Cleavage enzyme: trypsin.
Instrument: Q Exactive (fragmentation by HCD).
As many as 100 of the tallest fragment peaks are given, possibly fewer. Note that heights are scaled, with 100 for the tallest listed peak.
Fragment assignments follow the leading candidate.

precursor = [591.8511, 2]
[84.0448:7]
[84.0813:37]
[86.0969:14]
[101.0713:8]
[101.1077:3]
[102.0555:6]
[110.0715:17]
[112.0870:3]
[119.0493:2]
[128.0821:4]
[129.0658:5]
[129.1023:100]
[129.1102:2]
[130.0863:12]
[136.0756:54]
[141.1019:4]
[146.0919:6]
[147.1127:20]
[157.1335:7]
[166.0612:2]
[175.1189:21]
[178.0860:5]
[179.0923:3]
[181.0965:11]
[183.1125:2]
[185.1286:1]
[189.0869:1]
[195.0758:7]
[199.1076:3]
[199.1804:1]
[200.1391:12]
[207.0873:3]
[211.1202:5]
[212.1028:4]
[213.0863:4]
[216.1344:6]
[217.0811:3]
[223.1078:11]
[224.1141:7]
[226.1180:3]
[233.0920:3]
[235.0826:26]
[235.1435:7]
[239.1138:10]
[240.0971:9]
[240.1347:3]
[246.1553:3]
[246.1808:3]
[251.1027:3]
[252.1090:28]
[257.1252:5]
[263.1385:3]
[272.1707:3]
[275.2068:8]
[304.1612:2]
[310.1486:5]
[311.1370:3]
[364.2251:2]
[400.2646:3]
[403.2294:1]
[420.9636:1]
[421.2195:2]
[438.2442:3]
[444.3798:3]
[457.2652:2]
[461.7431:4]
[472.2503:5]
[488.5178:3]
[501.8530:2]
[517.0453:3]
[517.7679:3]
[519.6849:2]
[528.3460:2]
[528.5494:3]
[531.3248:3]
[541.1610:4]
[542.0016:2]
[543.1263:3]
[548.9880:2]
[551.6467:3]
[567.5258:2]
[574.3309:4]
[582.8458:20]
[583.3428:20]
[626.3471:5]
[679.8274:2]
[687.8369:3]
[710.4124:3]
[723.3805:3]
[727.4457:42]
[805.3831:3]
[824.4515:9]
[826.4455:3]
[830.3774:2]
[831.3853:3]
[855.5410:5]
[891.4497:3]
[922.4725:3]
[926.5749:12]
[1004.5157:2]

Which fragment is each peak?
imm E-18 (84.04) | imm K-17 (84.08) | a1 (101.07) | imm K (101.11) | imm E (102.06) | imm R-17 (112.09) | y1 (175.12) | b2-18 (239.11) | b2-17 (240.10) | b2 (257.13) | y2 (304.16) | b3-18 (310.15) | b3-17 (311.14) | y6^2 (364.23) | y3 (403.23) | b4-18 (438.24) | y4 (531.32) | precursor-18^2 (582.85) | precursor-17^2 (583.34) | y6-17 (710.41) | y6 (727.45) | y7 (855.54) | y8 (926.57)

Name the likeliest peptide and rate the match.
QQAKPVKVER
P(correct): 0.99

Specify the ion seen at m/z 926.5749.
Ion: y8. m/z: 926.5749. Corresponds to the last 8 residues (AKPVKVER), charge 1+.